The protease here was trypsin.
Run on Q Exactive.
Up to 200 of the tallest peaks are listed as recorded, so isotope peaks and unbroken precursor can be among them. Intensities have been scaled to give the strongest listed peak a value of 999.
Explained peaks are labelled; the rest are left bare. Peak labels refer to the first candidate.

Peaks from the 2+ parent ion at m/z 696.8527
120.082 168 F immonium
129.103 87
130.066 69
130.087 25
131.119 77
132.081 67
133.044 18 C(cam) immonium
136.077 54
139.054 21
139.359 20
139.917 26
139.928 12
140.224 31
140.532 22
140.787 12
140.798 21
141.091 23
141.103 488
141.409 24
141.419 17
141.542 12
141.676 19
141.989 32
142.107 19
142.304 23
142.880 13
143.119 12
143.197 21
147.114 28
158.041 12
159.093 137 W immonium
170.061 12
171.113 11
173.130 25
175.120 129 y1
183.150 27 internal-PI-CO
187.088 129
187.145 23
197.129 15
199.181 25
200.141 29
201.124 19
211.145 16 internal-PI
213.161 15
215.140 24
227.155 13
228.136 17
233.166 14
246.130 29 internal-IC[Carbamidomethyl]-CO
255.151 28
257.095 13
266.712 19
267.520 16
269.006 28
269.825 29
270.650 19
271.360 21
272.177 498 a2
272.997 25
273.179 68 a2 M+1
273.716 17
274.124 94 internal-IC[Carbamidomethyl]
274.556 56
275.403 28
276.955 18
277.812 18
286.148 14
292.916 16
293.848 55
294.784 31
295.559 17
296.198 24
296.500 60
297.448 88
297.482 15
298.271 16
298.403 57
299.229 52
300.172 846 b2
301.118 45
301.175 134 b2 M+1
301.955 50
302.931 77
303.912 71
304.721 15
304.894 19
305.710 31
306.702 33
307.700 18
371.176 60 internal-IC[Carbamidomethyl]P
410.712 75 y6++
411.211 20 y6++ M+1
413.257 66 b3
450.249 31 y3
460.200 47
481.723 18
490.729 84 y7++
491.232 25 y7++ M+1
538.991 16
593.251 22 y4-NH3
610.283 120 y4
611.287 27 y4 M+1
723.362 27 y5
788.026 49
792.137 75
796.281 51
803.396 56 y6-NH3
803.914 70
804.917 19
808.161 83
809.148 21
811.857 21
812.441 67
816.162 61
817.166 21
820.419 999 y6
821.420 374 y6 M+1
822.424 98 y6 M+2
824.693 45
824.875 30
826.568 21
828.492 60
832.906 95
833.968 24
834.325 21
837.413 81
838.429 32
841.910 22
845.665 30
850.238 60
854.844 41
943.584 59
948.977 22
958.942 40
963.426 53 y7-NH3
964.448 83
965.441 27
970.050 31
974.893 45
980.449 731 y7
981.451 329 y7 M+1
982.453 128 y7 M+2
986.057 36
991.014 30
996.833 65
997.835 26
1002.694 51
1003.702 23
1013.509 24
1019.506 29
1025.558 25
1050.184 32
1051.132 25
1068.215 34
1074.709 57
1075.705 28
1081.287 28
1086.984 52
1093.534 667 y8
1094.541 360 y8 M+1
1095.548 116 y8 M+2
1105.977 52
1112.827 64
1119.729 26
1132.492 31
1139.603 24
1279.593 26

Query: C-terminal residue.
Arginine, i.e. R.

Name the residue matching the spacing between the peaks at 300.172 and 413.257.
The distance between the peaks is 113.085, which fits the residue mass of leucine or isoleucine (L/I), 113.084.

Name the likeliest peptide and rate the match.
IWIC[Carbamidomethyl]PIC[Carbamidomethyl]FQR
Reliability: very high, 99%